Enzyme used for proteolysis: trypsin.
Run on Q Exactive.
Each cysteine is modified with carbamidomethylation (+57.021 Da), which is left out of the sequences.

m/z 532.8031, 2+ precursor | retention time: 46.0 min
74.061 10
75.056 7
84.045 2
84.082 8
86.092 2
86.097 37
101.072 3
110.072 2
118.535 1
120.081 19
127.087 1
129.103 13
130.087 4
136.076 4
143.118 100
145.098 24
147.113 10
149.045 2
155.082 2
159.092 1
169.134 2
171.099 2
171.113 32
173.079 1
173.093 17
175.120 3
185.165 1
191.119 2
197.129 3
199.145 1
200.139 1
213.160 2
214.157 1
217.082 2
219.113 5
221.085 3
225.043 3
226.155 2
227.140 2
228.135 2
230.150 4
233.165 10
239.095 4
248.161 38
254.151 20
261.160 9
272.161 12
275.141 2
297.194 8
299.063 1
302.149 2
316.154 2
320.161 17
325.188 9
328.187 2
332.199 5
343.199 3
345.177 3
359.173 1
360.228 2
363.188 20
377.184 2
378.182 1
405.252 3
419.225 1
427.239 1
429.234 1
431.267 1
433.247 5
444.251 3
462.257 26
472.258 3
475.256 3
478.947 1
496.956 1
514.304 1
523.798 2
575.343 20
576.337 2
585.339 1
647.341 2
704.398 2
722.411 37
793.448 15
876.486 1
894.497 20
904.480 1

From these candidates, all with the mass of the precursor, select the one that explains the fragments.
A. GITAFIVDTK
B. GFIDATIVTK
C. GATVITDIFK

Candidate A: GITAFIVDTK. Matched b and y ions stand at 11 for A, 2 for B and 1 for C.

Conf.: secure, 99%
Ions assigned: 147.113 is y1+, 248.161 is y2+, 363.188 is y3+, 462.257 is y4+, 575.343 is y5+, 722.411 is y6+, 793.448 is y7+, 894.497 is y8+, 171.113 is b2+, 272.161 is b3+, 343.199 is b4+, 129.103 is y1-H2O+, 130.087 is y1-NH3+, 230.150 is y2-H2O+, 345.177 is y3-H2O+, 444.251 is y4-H2O+, 704.398 is y6-H2O+, 876.486 is y8-H2O+, 254.151 is b3-H2O+, 325.188 is b4-H2O+, 472.258 is b5-H2O+, 585.339 is b6-H2O+, 143.118 is a2+, 523.798 is prec-H2O++, 145.098 is internal TA-CO, 155.082 is internal TA-H2O, 173.093 is internal TA, 185.165 is internal IV-CO, 191.119 is internal AF-CO, 213.160 is internal IV, 217.082 is internal DT, 219.113 is internal AF, 233.165 is internal FI-CO, 261.160 is internal FI, 302.149 is internal TAF-H2O, 316.154 is internal VDT, 320.161 is internal TAF, 328.187 is internal IVD, 332.199 is internal AFI, 360.228 is internal FIV, 429.234 is internal IVDT, 431.267 is internal AFIV, 433.247 is internal ITAF, 475.256 is internal FIVD, 74.061 is immonium T, 84.082 is immonium K-NH3, 86.097 is immonium L/I, 120.081 is immonium F